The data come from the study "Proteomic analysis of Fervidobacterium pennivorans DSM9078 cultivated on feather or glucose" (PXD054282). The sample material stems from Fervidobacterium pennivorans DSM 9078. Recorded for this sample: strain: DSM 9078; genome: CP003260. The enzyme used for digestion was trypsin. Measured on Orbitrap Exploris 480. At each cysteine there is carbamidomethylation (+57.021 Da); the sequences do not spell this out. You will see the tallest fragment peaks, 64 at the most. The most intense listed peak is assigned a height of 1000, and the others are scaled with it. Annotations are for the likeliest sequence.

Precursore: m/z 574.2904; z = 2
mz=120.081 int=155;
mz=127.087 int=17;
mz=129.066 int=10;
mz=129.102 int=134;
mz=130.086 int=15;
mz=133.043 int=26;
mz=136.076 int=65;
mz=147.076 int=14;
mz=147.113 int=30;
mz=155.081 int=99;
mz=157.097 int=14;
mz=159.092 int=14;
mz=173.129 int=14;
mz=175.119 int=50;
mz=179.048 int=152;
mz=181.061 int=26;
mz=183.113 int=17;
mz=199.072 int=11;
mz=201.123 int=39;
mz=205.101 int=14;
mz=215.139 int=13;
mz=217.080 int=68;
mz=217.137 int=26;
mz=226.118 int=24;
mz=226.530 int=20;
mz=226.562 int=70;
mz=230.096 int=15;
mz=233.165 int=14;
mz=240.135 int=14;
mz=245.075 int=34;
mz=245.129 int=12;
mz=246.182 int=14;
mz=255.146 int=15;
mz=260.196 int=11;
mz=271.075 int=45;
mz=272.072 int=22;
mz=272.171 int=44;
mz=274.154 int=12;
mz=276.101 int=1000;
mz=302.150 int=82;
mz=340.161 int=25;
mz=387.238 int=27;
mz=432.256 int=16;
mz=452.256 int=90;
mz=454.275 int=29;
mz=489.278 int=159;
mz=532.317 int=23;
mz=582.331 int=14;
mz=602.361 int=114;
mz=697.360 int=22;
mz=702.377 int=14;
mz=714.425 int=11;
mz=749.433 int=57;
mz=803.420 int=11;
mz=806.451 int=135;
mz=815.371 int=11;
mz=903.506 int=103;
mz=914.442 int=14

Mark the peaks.
y1 +R	175.119
y4 +SVA	432.256
y5 +G	489.278
y6 +I	602.361
y7 +F	749.433
y8 +G	806.451
y9 +P	903.506
y9++	452.256
b2 +DE	245.075
a2	217.080
int. PGF	302.150
imm. F	120.081

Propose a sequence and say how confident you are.
1. DEPGFIGSVAR: firm, 99%

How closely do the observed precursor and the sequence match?
The calculated m/z equals 574.2907; accordingly, the error equals -0.6 ppm.

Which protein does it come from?
3-oxoacyl-(Acyl-carrier-protein) synthase III (Ferpe_0636, H9UB72), residues 173 to 183.

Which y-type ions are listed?
y1, y4, y5, y6, y7, y8 and y9.

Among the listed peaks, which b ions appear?
b2.